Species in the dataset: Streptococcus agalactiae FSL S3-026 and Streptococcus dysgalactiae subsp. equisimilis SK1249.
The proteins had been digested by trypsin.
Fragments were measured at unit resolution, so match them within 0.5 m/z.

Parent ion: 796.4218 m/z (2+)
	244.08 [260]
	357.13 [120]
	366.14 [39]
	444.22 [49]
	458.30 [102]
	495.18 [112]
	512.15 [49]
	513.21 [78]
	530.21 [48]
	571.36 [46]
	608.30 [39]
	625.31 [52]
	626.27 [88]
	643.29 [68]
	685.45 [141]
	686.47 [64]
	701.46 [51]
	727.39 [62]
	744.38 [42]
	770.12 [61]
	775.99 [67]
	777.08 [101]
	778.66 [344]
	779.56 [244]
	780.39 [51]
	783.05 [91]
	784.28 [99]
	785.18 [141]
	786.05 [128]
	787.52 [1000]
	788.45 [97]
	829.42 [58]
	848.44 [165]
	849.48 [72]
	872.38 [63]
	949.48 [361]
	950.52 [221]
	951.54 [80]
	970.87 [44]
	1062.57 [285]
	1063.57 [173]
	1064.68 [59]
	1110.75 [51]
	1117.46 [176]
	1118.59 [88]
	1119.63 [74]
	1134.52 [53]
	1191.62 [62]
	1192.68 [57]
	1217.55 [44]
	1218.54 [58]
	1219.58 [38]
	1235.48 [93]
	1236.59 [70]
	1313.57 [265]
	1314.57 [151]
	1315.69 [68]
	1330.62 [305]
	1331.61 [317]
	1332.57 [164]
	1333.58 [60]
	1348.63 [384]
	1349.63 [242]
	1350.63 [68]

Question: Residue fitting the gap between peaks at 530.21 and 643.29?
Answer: The match is leucine or isoleucine (L/I): gap 113.08, residue mass 113.08.

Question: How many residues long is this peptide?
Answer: It contains 14 residues.

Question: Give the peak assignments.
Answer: y2 +PK at 244.08 | y3 +I at 357.13 | y4 +T at 458.30 | y5 +I at 571.36 | y6 +N at 685.45 | y7 +Y at 848.44 | y8 +T at 949.48 | y9 +I at 1062.57 | y10 +E at 1191.62 | b5 at 530.21 | b6 +I at 643.29 | b7 +T at 744.38 | b10 +YNI at 1134.52 | b11 +T at 1235.48 | b12 +I at 1348.63 | b5-18 at 512.15 | b5-17 at 513.21 | b6-18 at 625.31 | b6-17 at 626.27 | b7-17 at 727.39 | b10-17 at 1117.46 | b11-18 at 1217.55 | b11-17 at 1218.54 | b12-18 at 1330.62 | b12-17 at 1331.61 | precursor-18^2+ at 787.52 | y6 iso1 at 686.47 | y7 iso1 at 849.48 | y8 iso1 at 950.52 | y9 iso1 at 1063.57 | b10-17 iso1 at 1118.59 | y10 iso1 at 1192.68 | b11-17 iso1 at 1219.58 | b11 iso1 at 1236.59 | b12-17 iso1 at 1332.57 | b12 iso1 at 1349.63

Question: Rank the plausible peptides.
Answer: QGNTEITYNITIPK, 0.99

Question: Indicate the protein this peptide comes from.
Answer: ABC transporter, permease protein (NCTC8181_01153, A0A076Z185, Streptococcus agalactiae), residues 657 to 670; it is shared, with other genes numbering 4.